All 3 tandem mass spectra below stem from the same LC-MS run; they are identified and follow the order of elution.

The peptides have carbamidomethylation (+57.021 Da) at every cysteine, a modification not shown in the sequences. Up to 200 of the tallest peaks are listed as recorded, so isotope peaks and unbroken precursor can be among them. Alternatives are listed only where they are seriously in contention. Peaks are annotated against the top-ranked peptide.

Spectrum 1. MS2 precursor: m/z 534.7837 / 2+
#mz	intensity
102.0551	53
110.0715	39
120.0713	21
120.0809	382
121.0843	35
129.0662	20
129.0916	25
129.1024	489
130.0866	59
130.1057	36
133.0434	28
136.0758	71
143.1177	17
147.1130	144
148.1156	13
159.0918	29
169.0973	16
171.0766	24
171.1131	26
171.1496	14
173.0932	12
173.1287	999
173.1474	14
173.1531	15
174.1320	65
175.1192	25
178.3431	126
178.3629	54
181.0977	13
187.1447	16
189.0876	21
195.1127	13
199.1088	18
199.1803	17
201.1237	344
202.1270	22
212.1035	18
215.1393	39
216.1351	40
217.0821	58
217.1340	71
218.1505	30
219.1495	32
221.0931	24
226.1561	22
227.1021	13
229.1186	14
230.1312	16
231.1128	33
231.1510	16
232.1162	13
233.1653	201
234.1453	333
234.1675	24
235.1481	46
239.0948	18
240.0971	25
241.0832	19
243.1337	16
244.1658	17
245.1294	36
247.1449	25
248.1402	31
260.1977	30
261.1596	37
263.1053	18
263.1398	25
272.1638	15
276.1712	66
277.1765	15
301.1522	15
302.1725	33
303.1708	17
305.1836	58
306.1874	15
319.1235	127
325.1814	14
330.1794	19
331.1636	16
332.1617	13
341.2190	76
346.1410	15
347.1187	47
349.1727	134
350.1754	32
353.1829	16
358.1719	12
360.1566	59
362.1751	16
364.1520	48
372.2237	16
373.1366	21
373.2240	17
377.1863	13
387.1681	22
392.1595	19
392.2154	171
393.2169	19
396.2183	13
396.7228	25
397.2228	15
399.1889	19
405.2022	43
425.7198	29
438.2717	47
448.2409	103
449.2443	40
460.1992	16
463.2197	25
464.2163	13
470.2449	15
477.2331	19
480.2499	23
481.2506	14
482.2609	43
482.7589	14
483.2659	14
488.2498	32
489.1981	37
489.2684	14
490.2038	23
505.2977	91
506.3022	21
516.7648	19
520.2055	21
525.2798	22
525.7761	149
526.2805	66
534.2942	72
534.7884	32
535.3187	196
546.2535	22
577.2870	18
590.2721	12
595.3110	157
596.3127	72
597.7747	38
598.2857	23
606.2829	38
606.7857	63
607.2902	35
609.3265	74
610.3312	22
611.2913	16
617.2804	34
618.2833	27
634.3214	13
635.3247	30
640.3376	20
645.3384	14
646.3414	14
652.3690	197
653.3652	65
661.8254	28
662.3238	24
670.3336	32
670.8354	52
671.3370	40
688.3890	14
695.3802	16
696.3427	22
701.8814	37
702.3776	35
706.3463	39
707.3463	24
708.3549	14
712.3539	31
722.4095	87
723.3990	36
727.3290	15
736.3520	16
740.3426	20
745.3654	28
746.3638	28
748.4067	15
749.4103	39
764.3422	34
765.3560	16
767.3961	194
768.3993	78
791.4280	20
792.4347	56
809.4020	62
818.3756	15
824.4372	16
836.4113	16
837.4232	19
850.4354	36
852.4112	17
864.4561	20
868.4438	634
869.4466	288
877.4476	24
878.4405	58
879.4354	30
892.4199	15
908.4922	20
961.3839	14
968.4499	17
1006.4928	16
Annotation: 120.0809 [Imm-F] | 121.0843 [Imm-F 13C] | 129.1024 [y(1)-18] | 130.0866 [y(1)-17] | 130.1057 [y(1)-18 13C] | 147.1130 [y(1)] | 148.1156 [y(1) 13C] | 173.1287 [a(2)] | 174.1320 [a(2) 13C] | 187.1447 [internal LT-28] | 189.0876 [internal TD-28] | 201.1237 [b(2)] | 202.1270 [b(2) 13C] | 215.1393 [internal LT] | 217.0821 [internal TD] | 218.1505 [y(2)] | 263.1053 [internal DF] | 302.1725 [b(3)] | 305.1836 [y(3)] | 306.1874 [y(3) 13C] | 346.1410 [internal TDF-18] | 364.1520 [internal TDF] | 392.2154 [y(4)] | 393.2169 [y(4) 13C] | 399.1889 [b(4)-18] | 425.7198 [y(8)-18^2] | 463.2197 [internal DFIS] | 477.2331 [internal LTDF] | 482.2609 [y(9)-18^2] | 482.7589 [y(9)-18^2 13C] | 505.2977 [y(5)] | 506.3022 [y(5) 13C] | 525.7761 [precursor-18^2] | 526.2805 [precursor-18^2 13C] | 546.2535 [b(5)-18] | 652.3690 [y(6)] | 767.3961 [y(7)] | 768.3993 [y(7) 13C] | 850.4354 [y(8)-18] | 868.4438 [y(8)] | 869.4466 [y(8) 13C]
Top hit: SLTDFISSAK (0.99)
Mods: none | Monoisotopic mass: 1067.5499 Da | Backbone bonds with an ion: 8 of 9
Probably mixed in: LFKPFDEQFVDSK [z=3] - 234.1453 [y(2)] | 261.1596 [b(2)] | 349.1727 [y(3)] | 448.2409 [y(4)] | 595.3110 [y(5)] | 748.4067 [b(6)] | 852.4112 [y(7)] | 877.4476 [b(7)]

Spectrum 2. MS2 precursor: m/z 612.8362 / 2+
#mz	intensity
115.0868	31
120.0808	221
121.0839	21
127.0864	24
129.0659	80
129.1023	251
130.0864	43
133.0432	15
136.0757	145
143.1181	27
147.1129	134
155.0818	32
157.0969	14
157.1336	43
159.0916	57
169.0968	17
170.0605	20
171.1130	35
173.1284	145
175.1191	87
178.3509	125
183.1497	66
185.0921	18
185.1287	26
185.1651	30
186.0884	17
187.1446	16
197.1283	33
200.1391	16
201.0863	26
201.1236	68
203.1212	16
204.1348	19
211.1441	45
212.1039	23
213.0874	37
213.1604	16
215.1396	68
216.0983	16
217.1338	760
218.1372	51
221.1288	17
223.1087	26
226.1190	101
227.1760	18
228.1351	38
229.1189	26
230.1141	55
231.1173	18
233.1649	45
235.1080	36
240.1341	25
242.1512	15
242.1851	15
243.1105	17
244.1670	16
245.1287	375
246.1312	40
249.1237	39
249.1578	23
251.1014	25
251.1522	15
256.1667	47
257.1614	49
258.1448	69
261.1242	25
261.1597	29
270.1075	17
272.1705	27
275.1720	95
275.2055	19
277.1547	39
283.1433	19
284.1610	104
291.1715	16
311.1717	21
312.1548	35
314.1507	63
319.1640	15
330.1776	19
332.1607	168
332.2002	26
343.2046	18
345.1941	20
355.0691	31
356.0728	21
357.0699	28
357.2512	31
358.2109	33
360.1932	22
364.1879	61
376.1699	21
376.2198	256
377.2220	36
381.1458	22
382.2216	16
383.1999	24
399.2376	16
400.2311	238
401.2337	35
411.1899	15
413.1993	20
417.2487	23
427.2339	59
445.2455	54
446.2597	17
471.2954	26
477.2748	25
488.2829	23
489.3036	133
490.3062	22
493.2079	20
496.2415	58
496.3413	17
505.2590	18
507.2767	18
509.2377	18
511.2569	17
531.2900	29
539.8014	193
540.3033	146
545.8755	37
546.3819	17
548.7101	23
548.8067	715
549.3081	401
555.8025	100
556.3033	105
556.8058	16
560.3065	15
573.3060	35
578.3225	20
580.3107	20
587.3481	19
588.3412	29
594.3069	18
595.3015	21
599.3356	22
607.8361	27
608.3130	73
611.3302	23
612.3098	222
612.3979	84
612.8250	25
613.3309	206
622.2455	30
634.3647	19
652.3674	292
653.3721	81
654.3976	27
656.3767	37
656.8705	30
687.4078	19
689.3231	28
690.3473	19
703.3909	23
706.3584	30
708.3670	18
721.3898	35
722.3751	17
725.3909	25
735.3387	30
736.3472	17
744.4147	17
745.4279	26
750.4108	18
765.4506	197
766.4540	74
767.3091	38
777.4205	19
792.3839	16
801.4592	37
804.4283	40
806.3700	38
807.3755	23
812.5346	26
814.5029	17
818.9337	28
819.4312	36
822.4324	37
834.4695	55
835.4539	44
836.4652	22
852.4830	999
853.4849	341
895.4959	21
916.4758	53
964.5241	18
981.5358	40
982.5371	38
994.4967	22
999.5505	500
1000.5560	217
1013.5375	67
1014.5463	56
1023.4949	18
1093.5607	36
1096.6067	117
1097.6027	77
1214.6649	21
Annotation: 120.0808 [Imm-F] | 121.0839 [Imm-F 13C] | 129.0659 [b(2)] | 129.1023 [y(1)-18] | 130.0864 [y(1)-17] | 136.0757 [Imm-Y] | 147.1129 [y(1)] | 169.0968 [internal AP] | 173.1284 [internal SL-28] | 187.1446 [internal LT-28] | 197.1283 [internal LT-18] | 201.1236 [internal SL] | 212.1039 [internal TQ-18] | 215.1396 [internal LT] | 217.1338 [internal PF-28] | 218.1372 [internal PF-28 13C] | 226.1190 [b(3)] | 230.1141 [internal TQ] | 231.1173 [internal TQ 13C] | 235.1080 [internal FS] | 245.1287 [internal PF] | 246.1312 [internal PF 13C] | 249.1578 [internal LY-28] | 257.1614 [y(2)-18] | 258.1448 [y(2)-17] | 275.1720 [y(2)] | 277.1547 [internal LY] | 314.1507 [internal PFS-18] | 332.1607 [internal PFS] | 358.2109 [y(3)-18] | 364.1879 [internal SLY] | 376.2198 [y(3)] | 377.2220 [y(3) 13C] | 445.2455 [internal PFSL] | 471.2954 [y(4)-18] | 477.2748 [internal SLYL] | 489.3036 [y(4)] | 490.3062 [y(4) 13C] | 511.2569 [internal FSLY] | 539.8014 [y(9)-18^2] | 540.3033 [y(9)-18^2 13C] | 548.8067 [y(9)^2] | 549.3081 [y(9)^2 13C] | 573.3060 [b(6)] | 608.3130 [internal PFSLY] | 652.3674 [y(5)] | 653.3721 [y(5) 13C] | 721.3898 [internal PFSLYL] | 765.4506 [y(6)] | 766.4540 [y(6) 13C] | 834.4695 [y(7)-18] | 835.4539 [y(7)-17] | 852.4830 [y(7)] | 853.4849 [y(7) 13C] | 981.5358 [y(8)-18] | 982.5371 [y(8)-18 13C] | 999.5505 [y(8)] | 1000.5560 [y(8) 13C] | 1096.6067 [y(9)] | 1097.6027 [y(9) 13C]
Top hit: GAPFSLYLTQK (0.99)
Mods: none | Monoisotopic mass: 1223.6550 Da | Backbone bonds with an ion: 9 of 10

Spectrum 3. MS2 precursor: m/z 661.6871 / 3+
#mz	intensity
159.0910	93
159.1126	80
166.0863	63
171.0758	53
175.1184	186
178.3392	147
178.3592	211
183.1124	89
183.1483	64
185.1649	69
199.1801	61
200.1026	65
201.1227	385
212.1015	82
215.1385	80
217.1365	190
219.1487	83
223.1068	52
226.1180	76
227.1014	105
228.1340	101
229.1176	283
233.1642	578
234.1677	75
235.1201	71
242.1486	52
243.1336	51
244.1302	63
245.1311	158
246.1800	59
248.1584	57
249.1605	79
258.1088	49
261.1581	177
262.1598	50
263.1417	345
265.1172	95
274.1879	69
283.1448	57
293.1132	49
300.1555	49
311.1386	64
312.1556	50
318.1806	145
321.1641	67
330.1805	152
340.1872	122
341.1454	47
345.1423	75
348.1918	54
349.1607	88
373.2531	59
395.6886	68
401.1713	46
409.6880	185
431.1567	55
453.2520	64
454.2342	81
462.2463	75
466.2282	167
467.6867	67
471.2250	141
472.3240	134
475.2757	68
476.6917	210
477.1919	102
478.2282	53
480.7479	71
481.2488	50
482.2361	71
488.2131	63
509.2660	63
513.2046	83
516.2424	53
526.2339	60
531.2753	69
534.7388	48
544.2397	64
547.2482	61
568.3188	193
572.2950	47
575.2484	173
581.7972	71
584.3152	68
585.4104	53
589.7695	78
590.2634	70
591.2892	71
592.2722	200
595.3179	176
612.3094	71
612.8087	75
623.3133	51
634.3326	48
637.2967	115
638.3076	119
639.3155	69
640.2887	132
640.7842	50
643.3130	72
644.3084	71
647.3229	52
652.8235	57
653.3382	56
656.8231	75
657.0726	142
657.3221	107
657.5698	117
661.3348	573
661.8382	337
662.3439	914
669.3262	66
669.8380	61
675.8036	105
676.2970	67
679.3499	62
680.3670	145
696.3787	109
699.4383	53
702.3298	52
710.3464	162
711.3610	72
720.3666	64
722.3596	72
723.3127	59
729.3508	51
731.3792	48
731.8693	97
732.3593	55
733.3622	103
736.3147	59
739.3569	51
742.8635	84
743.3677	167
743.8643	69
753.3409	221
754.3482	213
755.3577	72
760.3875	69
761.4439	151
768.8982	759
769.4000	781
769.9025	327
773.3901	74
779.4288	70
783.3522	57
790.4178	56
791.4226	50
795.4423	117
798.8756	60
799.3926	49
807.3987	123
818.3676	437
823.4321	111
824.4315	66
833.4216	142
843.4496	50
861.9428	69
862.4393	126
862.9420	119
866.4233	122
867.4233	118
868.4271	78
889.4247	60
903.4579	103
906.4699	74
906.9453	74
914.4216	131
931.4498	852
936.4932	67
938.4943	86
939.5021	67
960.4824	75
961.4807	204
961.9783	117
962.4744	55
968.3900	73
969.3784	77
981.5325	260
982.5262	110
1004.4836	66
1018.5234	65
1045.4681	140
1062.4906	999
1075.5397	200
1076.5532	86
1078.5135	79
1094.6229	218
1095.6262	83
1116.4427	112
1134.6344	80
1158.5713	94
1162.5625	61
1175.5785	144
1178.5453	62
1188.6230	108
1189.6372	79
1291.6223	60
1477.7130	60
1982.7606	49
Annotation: 233.1642 [a(2)] | 234.1677 [a(2) 13C] | 246.1800 [y(2)] | 261.1581 [b(2)] | 262.1598 [b(2) 13C] | 330.1805 [b(3)-18] | 348.1918 [b(3)] | 711.3610 [y(13)-18^2] | 720.3666 [y(13)^2] | 732.3593 [y(6)] | 760.3875 [y(14)-17^2] | 768.8982 [y(14)^2] | 769.4000 [y(14)^2 13C] | 769.9025 [y(14)^2 13C2] | 833.4216 [y(7)] | 861.9428 [y(16)^2] | 862.4393 [y(16)^2 13C] | 862.9420 [y(16)^2 13C2] | 1075.5397 [y(9)] | 1188.6230 [y(10)]
Top hit: FISVPGGHIEITEEDLVK (0.90)
Mods: none | Monoisotopic mass: 1982.0361 Da | Backbone bonds with an ion: 9 of 17
Probably mixed in: YEPHYDYFLDEFNTK [z=3] - 248.1584 [y(2)] | 293.1132 [b(2)] | 509.2660 [y(4)] | 638.3076 [y(5)] | 753.3409 [y(6)] | 866.4233 [y(7)]

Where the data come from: Species: Arabidopsis thaliana. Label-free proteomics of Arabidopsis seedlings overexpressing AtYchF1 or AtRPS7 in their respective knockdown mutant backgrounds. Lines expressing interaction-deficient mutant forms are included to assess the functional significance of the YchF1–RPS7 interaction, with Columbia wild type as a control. Experimental condition: material: whole seedlings; time: 11 days old. Proteins were subjected to digestion with trypsin. Data were collected with HCD fragmentation on Orbitrap Fusion Lumos.